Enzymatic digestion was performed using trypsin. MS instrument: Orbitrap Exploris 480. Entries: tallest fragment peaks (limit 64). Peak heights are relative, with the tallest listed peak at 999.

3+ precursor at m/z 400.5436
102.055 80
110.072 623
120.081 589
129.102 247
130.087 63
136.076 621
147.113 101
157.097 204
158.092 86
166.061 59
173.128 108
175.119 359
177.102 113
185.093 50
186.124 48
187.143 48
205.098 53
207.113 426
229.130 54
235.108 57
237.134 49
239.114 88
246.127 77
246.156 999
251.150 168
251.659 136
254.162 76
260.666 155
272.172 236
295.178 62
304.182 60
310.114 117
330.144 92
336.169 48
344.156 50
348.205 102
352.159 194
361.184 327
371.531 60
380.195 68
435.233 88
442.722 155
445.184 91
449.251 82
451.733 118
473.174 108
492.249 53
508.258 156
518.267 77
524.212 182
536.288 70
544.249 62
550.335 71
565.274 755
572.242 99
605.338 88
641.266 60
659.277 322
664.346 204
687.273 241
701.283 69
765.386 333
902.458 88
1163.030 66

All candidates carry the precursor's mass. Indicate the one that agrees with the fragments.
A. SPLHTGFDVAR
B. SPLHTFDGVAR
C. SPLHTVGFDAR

The answer is SPLHTVGFDAR, option C. Count the b and y ions that match: 9 for A, 9 for B and 12 for C.

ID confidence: 99%
Labelled peaks: 110.072 immonium H | 120.081 immonium F | 157.097 a2 | 158.092 y1-NH3 | 175.119 y1 | 177.102 int. GF-CO | 185.093 b2 | 205.098 int. GF | 229.130 y2-NH3 | 239.114 int. HT | 246.156 y2 | 251.150 int. LH | 344.156 y3-NH3 | 348.205 int. PLH | 361.184 y3 | 435.233 b4 | 442.722 y8-H2O²⁺ | 449.251 int. PLHT | 451.733 y8²⁺ | 508.258 y4 | 518.267 b5-H2O | 536.288 b5 | 565.274 y5 | 664.346 y6 | 765.386 y7 | 902.458 y8